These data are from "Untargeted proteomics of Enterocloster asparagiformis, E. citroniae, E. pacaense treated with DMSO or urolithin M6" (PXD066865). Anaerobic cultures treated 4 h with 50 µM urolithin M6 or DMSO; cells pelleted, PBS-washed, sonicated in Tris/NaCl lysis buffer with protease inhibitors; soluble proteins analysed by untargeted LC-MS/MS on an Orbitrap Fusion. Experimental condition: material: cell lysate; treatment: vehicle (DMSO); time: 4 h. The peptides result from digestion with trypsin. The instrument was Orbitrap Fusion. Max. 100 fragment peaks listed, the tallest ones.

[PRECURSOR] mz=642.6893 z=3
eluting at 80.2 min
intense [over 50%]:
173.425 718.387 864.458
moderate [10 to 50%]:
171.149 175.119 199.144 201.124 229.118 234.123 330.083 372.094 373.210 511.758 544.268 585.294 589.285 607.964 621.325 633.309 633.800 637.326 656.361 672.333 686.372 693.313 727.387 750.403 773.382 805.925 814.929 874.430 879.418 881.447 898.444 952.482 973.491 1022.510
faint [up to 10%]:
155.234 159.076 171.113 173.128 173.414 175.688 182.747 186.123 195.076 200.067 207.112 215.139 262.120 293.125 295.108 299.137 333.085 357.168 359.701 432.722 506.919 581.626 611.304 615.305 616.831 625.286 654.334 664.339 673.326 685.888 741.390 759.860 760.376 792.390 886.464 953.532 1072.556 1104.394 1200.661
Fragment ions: y(3) +PEK (373.210), y(5) +GN (544.268), y(6) +A (615.305), y(7) +G (672.333), y(8) +T (773.382), y(9) +T (874.430), y(10) +V (973.491), y(11) +V (1072.556), y(12) +K (1200.661), y(14) 2+ +GI (685.888), y(15) 2+ +E (750.403), y(16) 2+ +E (814.929), y(17) 2+ +V (864.458), b(2) +VV (199.144), y(15)-H2O 2+ (741.390), y(16)-H2O 2+ (805.925), a(2) (171.149)
Ranked matches:
- VVVEEGIKVVTTGAGNPEK - 99%
Calculated monoisotopic mass: 1925.0470 Da | Precursor error: -0.5 ppm | Explained intensity: 35% | Protein match: Probable nitronate monooxygenase (CLOSTASPAR_01148, C0CVZ4) | Position in protein: 83-101 | Measured neutral mass: 1925.046 Da